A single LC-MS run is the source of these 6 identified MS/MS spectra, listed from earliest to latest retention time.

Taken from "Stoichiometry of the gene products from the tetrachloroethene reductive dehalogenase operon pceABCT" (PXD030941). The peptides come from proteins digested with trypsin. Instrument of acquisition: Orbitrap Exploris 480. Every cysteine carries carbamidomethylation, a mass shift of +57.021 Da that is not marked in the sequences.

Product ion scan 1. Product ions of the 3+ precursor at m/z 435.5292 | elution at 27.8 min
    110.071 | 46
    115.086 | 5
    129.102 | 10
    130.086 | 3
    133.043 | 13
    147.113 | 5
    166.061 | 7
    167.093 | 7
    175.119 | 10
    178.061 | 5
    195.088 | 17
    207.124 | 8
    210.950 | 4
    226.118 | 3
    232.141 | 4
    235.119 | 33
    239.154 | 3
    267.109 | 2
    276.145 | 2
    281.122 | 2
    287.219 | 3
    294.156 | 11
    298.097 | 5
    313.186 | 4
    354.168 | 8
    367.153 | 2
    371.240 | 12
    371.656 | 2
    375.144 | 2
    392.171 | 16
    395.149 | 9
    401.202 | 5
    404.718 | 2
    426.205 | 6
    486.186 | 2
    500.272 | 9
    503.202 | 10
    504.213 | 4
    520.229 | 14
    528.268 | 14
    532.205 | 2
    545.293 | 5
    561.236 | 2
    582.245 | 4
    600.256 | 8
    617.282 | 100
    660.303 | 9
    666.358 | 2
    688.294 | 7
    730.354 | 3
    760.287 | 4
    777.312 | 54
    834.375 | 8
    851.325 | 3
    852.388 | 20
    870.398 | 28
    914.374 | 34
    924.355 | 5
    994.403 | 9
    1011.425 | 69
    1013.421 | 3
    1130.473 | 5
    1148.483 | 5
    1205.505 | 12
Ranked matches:
  VGHPHCPQCGR 99%
Elemental formula: C52H81N21O15S2
Bond coverage: 10 of 10
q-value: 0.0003
Peak identities:
    110.071 | 46 H immonium
    115.086 | 5 ?
    129.102 | 10 a2
    130.086 | 3 ?
    133.043 | 13 C(cam) immonium
    147.113 | 5 ?
    166.061 | 7 ?
    167.093 | 7 internal GH-CO
    175.119 | 10 y1
    178.061 | 5 ?
    195.088 | 17 internal GH
    207.124 | 8 internal HP-CO
    210.950 | 4 ?
    226.118 | 3 internal PQ
    232.141 | 4 y2
    235.119 | 33 internal HP
    239.154 | 3 ?
    267.109 | 2 ?
    276.145 | 2 b3-H2O
    281.122 | 2 ?
    287.219 | 3 ?
    294.156 | 11 b3
    298.097 | 5 internal HC
    313.186 | 4 ?
    354.168 | 8 ?
    367.153 | 2 ?
    371.240 | 12 ?
    371.656 | 2 ?
    375.144 | 2 y3-NH3
    392.171 | 16 y3
    395.149 | 9 internal PHC
    401.202 | 5 ?
    404.718 | 2 ?
    426.205 | 6 ?
    486.186 | 2 ?
    500.272 | 9 a5
    503.202 | 10 y4-NH3
    504.213 | 4 ?
    520.229 | 14 y4
    528.268 | 14 b5
    532.205 | 2 internal HPHC
    545.293 | 5 ?
    561.236 | 2 ?
    582.245 | 4 ?
    600.256 | 8 y5-NH3
    617.282 | 100 y5
    660.303 | 9 a6
    666.358 | 2 ?
    688.294 | 7 b6
    730.354 | 3 ?
    760.287 | 4 y6-NH3
    777.312 | 54 y6
    834.375 | 8 ?
    851.325 | 3 ?
    852.388 | 20 ?
    870.398 | 28 ?
    914.374 | 34 y7
    924.355 | 5 ?
    994.403 | 9 y8-NH3
    1011.425 | 69 y8
    1013.421 | 3 ?
    1130.473 | 5 ?
    1148.483 | 5 y9
    1205.505 | 12 y10

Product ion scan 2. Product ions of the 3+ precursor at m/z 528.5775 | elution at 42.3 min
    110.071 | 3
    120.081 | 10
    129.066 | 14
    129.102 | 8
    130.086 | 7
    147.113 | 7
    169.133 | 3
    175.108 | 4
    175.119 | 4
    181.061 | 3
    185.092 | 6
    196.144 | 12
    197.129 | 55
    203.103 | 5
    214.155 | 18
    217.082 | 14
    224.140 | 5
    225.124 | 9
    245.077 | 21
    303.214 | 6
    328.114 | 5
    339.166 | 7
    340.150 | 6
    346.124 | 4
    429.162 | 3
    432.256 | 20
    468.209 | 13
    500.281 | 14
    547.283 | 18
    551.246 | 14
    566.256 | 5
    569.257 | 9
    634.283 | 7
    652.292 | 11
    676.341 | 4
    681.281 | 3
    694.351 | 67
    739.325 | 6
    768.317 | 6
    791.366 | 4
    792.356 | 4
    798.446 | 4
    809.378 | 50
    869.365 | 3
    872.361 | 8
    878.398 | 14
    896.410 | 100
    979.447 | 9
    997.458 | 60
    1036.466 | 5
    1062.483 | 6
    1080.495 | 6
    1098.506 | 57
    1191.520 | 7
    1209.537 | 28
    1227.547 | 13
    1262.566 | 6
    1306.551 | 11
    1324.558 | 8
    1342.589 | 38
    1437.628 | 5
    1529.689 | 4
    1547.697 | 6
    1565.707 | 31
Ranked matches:
  QIDETTSDFDREK 99%
Elemental formula: C65H102N18O28
Bond coverage: 9 of 12
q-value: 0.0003
Peak identities:
    110.071 | 3 ?
    120.081 | 10 F immonium
    129.066 | 14 ?
    129.102 | 8 y1-H2O
    130.086 | 7 y1-NH3
    147.113 | 7 y1
    169.133 | 3 ?
    175.108 | 4 internal TT-CO
    175.119 | 4 ?
    181.061 | 3 ?
    185.092 | 6 internal TT-H2O
    196.144 | 12 ?
    197.129 | 55 ?
    203.103 | 5 internal TT
    214.155 | 18 a2
    217.082 | 14 internal DE-CO
    224.140 | 5 b2-H2O
    225.124 | 9 b2-NH3
    245.077 | 21 internal DE
    303.214 | 6 ?
    328.114 | 5 internal DET-H2O
    339.166 | 7 b3-H2O
    340.150 | 6 b3-NH3
    346.124 | 4 internal DET
    429.162 | 3 ?
    432.256 | 20 y3
    468.209 | 13 b4-H2O
    500.281 | 14 ?
    547.283 | 18 y4
    551.246 | 14 ?
    566.256 | 5 ?
    569.257 | 9 b5-H2O
    634.283 | 7 ?
    652.292 | 11 ?
    676.341 | 4 y5-H2O
    681.281 | 3 ?
    694.351 | 67 y5
    739.325 | 6 ?
    768.317 | 6 ?
    791.366 | 4 y6-H2O
    792.356 | 4 y6-NH3
    798.446 | 4 ?
    809.378 | 50 y6
    869.365 | 3 ?
    872.361 | 8 b8-H2O
    878.398 | 14 y7-H2O
    896.410 | 100 y7
    979.447 | 9 y8-H2O
    997.458 | 60 y8
    1036.466 | 5 ?
    1062.483 | 6 ?
    1080.495 | 6 y9-H2O
    1098.506 | 57 y9
    1191.520 | 7 ?
    1209.537 | 28 y10-H2O
    1227.547 | 13 y10
    1262.566 | 6 ?
    1306.551 | 11 ?
    1324.558 | 8 y11-H2O
    1342.589 | 38 ?
    1437.628 | 5 ?
    1529.689 | 4 ?
    1547.697 | 6 ?
    1565.707 | 31 ?

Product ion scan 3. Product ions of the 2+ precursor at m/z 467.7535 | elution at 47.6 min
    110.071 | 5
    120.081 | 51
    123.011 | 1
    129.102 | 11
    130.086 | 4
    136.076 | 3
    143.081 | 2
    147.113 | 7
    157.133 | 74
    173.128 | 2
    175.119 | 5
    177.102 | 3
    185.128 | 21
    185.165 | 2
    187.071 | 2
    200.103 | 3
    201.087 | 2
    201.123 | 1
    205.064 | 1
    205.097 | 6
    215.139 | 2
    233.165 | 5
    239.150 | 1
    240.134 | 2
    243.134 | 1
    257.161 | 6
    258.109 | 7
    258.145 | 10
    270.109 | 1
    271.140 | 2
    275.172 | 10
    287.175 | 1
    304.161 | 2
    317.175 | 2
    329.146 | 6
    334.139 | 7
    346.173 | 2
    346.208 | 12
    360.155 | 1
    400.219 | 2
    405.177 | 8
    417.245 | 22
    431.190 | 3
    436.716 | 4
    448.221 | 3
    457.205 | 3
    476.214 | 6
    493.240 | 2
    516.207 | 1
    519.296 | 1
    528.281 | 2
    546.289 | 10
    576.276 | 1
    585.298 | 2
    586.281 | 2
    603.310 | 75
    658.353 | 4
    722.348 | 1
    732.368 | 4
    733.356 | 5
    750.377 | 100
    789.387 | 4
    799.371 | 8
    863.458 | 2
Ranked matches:
  ALFGEAAQK 99%
Elemental formula: C42H67N11O13
Bond coverage: 8 of 8
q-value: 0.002
Peak identities:
    110.071 | 5 ?
    120.081 | 51 F immonium
    123.011 | 1 ?
    129.102 | 11 y1-H2O
    130.086 | 4 y1-NH3
    136.076 | 3 ?
    143.081 | 2 internal AA
    147.113 | 7 y1
    157.133 | 74 a2
    173.128 | 2 ?
    175.119 | 5 ?
    177.102 | 3 internal FG-CO
    185.128 | 21 b2
    185.165 | 2 ?
    187.071 | 2 internal GE
    200.103 | 3 internal AQ
    201.087 | 2 internal EA
    201.123 | 1 ?
    205.064 | 1 ?
    205.097 | 6 internal FG
    215.139 | 2 ?
    233.165 | 5 ?
    239.150 | 1 ?
    240.134 | 2 ?
    243.134 | 1 ?
    257.161 | 6 y2-H2O
    258.109 | 7 internal GEA
    258.145 | 10 y2-NH3
    270.109 | 1 ?
    271.140 | 2 internal AAQ
    275.172 | 10 y2
    287.175 | 1 ?
    304.161 | 2 ?
    317.175 | 2 ?
    329.146 | 6 internal GEAA
    334.139 | 7 internal FGE
    346.173 | 2 ?
    346.208 | 12 y3
    360.155 | 1 ?
    400.219 | 2 y4-NH3
    405.177 | 8 internal FGEA
    417.245 | 22 y4
    431.190 | 3 ?
    436.716 | 4 ?
    448.221 | 3 ?
    457.205 | 3 ?
    476.214 | 6 ?
    493.240 | 2 ?
    516.207 | 1 ?
    519.296 | 1 ?
    528.281 | 2 y5-H2O
    546.289 | 10 y5
    576.276 | 1 ?
    585.298 | 2 y6-H2O
    586.281 | 2 y6-NH3
    603.310 | 75 y6
    658.353 | 4 ?
    722.348 | 1 ?
    732.368 | 4 y7-H2O
    733.356 | 5 y7-NH3
    750.377 | 100 y7
    789.387 | 4 ?
    799.371 | 8 ?
    863.458 | 2 y8

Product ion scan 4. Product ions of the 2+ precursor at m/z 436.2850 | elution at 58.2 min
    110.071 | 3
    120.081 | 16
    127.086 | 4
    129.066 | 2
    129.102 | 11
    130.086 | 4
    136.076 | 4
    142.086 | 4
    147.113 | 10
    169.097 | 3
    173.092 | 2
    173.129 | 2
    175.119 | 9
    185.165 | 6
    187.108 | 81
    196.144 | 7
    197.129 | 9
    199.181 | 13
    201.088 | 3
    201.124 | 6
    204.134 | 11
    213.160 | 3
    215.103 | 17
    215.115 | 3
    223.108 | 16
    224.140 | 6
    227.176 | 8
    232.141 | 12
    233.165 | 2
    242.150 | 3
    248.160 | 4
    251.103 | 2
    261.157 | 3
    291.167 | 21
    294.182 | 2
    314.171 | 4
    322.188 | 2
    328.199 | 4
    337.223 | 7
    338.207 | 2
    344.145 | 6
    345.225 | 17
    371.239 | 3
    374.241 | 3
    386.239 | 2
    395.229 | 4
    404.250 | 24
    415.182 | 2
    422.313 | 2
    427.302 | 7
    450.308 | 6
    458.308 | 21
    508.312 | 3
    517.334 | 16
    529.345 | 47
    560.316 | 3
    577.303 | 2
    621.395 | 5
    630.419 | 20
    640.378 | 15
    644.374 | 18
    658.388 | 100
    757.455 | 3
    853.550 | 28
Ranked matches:
  QLLILSGK 99%
Elemental formula: C40H74N10O11
Bond coverage: 6 of 7
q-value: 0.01
Peak identities:
    110.071 | 3 ?
    120.081 | 16 ?
    127.086 | 4 ?
    129.066 | 2 ?
    129.102 | 11 y1-H2O
    130.086 | 4 y1-NH3
    136.076 | 4 ?
    142.086 | 4 ?
    147.113 | 10 y1
    169.097 | 3 ?
    173.092 | 2 ?
    173.129 | 2 ?
    175.119 | 9 ?
    185.165 | 6 ?
    187.108 | 81 y2-NH3
    196.144 | 7 ?
    197.129 | 9 ?
    199.181 | 13 ?
    201.088 | 3 ?
    201.124 | 6 ?
    204.134 | 11 y2
    213.160 | 3 ?
    215.103 | 17 ?
    215.115 | 3 ?
    223.108 | 16 ?
    224.140 | 6 b2-H2O
    227.176 | 8 ?
    232.141 | 12 ?
    233.165 | 2 ?
    242.150 | 3 b2
    248.160 | 4 ?
    251.103 | 2 ?
    261.157 | 3 ?
    291.167 | 21 y3
    294.182 | 2 ?
    314.171 | 4 ?
    322.188 | 2 ?
    328.199 | 4 ?
    337.223 | 7 b3-H2O
    338.207 | 2 b3-NH3
    344.145 | 6 ?
    345.225 | 17 ?
    371.239 | 3 ?
    374.241 | 3 ?
    386.239 | 2 y4-H2O
    395.229 | 4 ?
    404.250 | 24 y4
    415.182 | 2 ?
    422.313 | 2 ?
    427.302 | 7 ?
    450.308 | 6 b4-H2O
    458.308 | 21 ?
    508.312 | 3 ?
    517.334 | 16 y5
    529.345 | 47 ?
    560.316 | 3 ?
    577.303 | 2 ?
    621.395 | 5 ?
    630.419 | 20 y6
    640.378 | 15 ?
    644.374 | 18 ?
    658.388 | 100 ?
    757.455 | 3 ?
    853.550 | 28 ?

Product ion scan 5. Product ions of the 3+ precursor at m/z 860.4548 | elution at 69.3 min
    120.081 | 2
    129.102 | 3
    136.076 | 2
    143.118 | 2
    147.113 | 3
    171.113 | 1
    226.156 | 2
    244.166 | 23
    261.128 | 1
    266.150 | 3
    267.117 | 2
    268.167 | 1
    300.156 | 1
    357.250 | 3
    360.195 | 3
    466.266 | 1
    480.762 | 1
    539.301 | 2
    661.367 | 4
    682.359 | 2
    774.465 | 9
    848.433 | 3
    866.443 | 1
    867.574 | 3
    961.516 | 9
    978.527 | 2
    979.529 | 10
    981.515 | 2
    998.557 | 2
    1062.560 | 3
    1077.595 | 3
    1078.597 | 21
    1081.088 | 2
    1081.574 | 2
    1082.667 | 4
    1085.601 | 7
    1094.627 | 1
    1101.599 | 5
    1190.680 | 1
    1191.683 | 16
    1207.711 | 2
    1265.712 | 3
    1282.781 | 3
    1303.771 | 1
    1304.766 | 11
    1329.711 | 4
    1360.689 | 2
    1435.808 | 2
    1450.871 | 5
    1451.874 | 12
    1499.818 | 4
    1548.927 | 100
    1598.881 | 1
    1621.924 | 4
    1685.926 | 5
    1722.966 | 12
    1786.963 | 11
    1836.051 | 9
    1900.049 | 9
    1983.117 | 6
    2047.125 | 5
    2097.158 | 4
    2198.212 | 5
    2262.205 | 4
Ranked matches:
  LGM[Oxidation]TNFLTSVGLPAVPQM[Oxidation]VYRPR 90%
Elemental formula: C115H187N31O32S2
Bond coverage: 11 of 22
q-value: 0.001
Peak identities:
    120.081 | 2 F immonium
    129.102 | 3 ?
    136.076 | 2 Y immonium
    143.118 | 2 a2
    147.113 | 3 ?
    171.113 | 1 b2
    226.156 | 2 ?
    244.166 | 23 ?
    261.128 | 1 ?
    266.150 | 3 ?
    267.117 | 2 ?
    268.167 | 1 ?
    300.156 | 1 ?
    357.250 | 3 ?
    360.195 | 3 ?
    466.266 | 1 ?
    480.762 | 1 ?
    539.301 | 2 ?
    661.367 | 4 ?
    682.359 | 2 ?
    774.465 | 9 ?
    848.433 | 3 ?
    866.443 | 1 ?
    867.574 | 3 ?
    961.516 | 9 ?
    978.527 | 2 ?
    979.529 | 10 ?
    981.515 | 2 ?
    998.557 | 2 y8-CH4SO
    1062.560 | 3 y8
    1077.595 | 3 ?
    1078.597 | 21 ?
    1081.088 | 2 y19²⁺
    1081.574 | 2 ?
    1082.667 | 4 ?
    1085.601 | 7 ?
    1094.627 | 1 ?
    1101.599 | 5 ?
    1190.680 | 1 ?
    1191.683 | 16 ?
    1207.711 | 2 ?
    1265.712 | 3 y11-CH4SO
    1282.781 | 3 ?
    1303.771 | 1 ?
    1304.766 | 11 ?
    1329.711 | 4 y11
    1360.689 | 2 ?
    1435.808 | 2 ?
    1450.871 | 5 ?
    1451.874 | 12 ?
    1499.818 | 4 y13
    1548.927 | 100 ?
    1598.881 | 1 y14
    1621.924 | 4 y15-CH4SO
    1685.926 | 5 y15
    1722.966 | 12 y16-CH4SO
    1786.963 | 11 y16
    1836.051 | 9 y17-CH4SO
    1900.049 | 9 y17
    1983.117 | 6 y18-CH4SO
    2047.125 | 5 y18
    2097.158 | 4 y19-CH4SO
    2198.212 | 5 y20-CH4SO
    2262.205 | 4 y20

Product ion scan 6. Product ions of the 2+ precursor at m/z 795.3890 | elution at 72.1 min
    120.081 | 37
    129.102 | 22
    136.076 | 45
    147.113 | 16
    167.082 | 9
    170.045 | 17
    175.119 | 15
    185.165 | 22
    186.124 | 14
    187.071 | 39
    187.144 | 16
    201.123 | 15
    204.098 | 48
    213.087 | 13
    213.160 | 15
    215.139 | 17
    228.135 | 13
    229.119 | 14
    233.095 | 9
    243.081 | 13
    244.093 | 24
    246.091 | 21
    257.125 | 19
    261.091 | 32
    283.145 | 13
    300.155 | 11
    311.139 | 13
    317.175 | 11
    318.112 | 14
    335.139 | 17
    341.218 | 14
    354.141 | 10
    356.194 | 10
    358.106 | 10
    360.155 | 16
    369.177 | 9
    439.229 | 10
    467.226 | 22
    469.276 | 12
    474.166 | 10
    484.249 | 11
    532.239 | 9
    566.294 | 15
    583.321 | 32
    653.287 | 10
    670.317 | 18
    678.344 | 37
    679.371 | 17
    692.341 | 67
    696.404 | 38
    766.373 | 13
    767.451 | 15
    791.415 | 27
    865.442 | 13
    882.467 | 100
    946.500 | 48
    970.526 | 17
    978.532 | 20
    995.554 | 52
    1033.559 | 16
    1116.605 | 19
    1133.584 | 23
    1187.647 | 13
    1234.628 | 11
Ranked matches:
  LVQQNIADLMEMNA 99%
Elemental formula: C66H112N18O23S2
Bond coverage: 9 of 13
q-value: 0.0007
Peak identities:
    120.081 | 37 ?
    129.102 | 22 ?
    136.076 | 45 ?
    147.113 | 16 ?
    167.082 | 9 ?
    170.045 | 17 ?
    175.119 | 15 ?
    185.165 | 22 a2
    186.124 | 14 ?
    187.071 | 39 y2-NH3
    187.144 | 16 ?
    201.123 | 15 ?
    204.098 | 48 y2
    213.087 | 13 ?
    213.160 | 15 b2
    215.139 | 17 ?
    228.135 | 13 ?
    229.119 | 14 ?
    233.095 | 9 ?
    243.081 | 13 ?
    244.093 | 24 ?
    246.091 | 21 ?
    257.125 | 19 ?
    261.091 | 32 ?
    283.145 | 13 ?
    300.155 | 11 internal IAD
    311.139 | 13 ?
    317.175 | 11 ?
    318.112 | 14 y3-NH3
    335.139 | 17 y3
    341.218 | 14 b3
    354.141 | 10 ?
    356.194 | 10 internal VQQ
    358.106 | 10 ?
    360.155 | 16 ?
    369.177 | 9 ?
    439.229 | 10 ?
    467.226 | 22 ?
    469.276 | 12 b4
    474.166 | 10 ?
    484.249 | 11 internal QQNI
    532.239 | 9 ?
    566.294 | 15 b5-NH3
    583.321 | 32 b5
    653.287 | 10 ?
    670.317 | 18 ?
    678.344 | 37 ?
    679.371 | 17 ?
    692.341 | 67 ?
    696.404 | 38 b6
    766.373 | 13 ?
    767.451 | 15 ?
    791.415 | 27 ?
    865.442 | 13 b8-NH3
    882.467 | 100 b8
    946.500 | 48 ?
    970.526 | 17 ?
    978.532 | 20 b9-NH3
    995.554 | 52 b9
    1033.559 | 16 ?
    1116.605 | 19 ?
    1133.584 | 23 ?
    1187.647 | 13 ?
    1234.628 | 11 ?